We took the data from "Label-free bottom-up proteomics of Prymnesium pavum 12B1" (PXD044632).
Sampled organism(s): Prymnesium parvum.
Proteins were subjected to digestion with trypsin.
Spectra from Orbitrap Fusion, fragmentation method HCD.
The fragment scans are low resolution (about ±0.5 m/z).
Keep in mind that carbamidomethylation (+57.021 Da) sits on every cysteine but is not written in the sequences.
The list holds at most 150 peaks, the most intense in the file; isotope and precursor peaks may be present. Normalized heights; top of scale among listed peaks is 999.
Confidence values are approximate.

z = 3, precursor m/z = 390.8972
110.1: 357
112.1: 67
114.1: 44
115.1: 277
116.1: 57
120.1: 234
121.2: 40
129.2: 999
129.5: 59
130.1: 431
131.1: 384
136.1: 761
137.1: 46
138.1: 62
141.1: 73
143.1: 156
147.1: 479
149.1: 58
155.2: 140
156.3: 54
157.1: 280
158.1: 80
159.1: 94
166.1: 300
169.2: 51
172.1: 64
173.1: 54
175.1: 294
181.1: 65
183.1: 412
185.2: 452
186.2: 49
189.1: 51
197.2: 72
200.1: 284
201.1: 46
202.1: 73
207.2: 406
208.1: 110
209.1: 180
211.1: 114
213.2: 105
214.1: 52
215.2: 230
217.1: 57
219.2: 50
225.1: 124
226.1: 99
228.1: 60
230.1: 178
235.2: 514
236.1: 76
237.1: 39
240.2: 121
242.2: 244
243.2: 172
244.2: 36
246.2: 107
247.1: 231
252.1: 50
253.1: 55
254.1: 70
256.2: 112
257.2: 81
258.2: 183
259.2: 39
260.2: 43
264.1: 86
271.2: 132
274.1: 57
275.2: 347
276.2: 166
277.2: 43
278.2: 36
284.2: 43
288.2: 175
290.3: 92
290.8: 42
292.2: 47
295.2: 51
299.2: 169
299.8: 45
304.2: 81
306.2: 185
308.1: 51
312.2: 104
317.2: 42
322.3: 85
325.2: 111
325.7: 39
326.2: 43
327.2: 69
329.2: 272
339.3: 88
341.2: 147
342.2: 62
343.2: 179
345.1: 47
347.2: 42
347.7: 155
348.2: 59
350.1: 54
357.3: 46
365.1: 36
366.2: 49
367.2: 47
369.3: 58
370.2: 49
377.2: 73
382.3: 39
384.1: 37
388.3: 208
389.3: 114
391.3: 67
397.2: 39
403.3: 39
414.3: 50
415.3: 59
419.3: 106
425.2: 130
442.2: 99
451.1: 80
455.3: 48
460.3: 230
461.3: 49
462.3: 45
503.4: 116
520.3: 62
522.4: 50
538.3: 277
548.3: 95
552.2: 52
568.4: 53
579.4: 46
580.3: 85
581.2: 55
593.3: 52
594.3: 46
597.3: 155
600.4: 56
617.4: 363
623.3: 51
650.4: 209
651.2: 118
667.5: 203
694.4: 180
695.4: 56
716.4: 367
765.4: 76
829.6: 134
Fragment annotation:
m/z 147.1: y1 +K
m/z 275.2: y2 +K
m/z 388.3: y3 +L
m/z 503.4: y4 +D
m/z 617.4: y5 +N
m/z 716.4: y6 +V
m/z 829.6: y7 +L
m/z 200.1: b2 +AQ
m/z 271.2: b3 +A
m/z 455.3: b5 +AL
m/z 129.2: y1-H2O
m/z 258.2: y2-NH3
m/z 253.1: b3-H2O
m/z 325.2: b4-NH3
m/z 650.4: b7-H2O
m/z 651.2: b7-H2O iso1
Best hit: AQAALVNDLKK
Probability correct: 99%
Mods: none
Monoisotopic mass: 1169.6768 Da
Backbone bonds with an ion: 9 of 10
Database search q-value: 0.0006
Protein: L-type lectin-like domain-containing protein (AB1Y20_006791, A0AB34J1P1)
Order not shown by the fragments: A1-Q2